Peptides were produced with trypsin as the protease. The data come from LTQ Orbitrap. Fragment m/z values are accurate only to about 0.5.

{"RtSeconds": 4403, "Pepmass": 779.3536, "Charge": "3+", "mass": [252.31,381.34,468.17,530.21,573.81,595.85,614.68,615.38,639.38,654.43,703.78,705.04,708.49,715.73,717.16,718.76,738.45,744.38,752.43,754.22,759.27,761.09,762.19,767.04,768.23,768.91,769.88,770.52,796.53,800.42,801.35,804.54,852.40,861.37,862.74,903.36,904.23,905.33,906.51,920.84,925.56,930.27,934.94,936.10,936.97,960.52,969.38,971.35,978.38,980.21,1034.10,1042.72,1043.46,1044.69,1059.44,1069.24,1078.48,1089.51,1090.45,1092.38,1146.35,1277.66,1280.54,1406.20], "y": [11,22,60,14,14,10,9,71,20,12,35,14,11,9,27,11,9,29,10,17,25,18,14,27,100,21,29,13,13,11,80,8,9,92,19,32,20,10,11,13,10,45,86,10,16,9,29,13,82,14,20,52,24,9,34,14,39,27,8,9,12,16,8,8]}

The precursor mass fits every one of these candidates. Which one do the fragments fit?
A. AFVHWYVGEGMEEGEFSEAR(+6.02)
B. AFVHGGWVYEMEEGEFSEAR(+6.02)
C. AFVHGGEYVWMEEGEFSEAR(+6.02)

The answer is A.

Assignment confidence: 0.99
Fragment assignments: y2 252.31 | y3 381.34 | y4 468.17 | y9²⁺ 530.21 | b10²⁺ 573.81 | y10²⁺ 595.85 | y5 615.38 | b11²⁺ 639.38 | b12²⁺ 703.78 | y13²⁺ 717.16 | y6 744.38 | b13-H2O²⁺ 759.27 | y14²⁺ 767.04 | b13²⁺ 768.23 | y7 801.35 | b6 804.54 | b15-H2O²⁺ 852.40 | b15²⁺ 861.37 | b7 903.36 | b7+i 904.23 | y8 930.27 | b16²⁺ 934.94 | b8 960.52 | b17-H2O²⁺ 969.38 | b17²⁺ 978.38 | b18-H2O²⁺ 1034.10 | b18²⁺ 1042.72 | y9 1059.44 | b19²⁺ 1078.48 | b9 1089.51 | b9+i 1090.45 | b10 1146.35 | b11 1277.66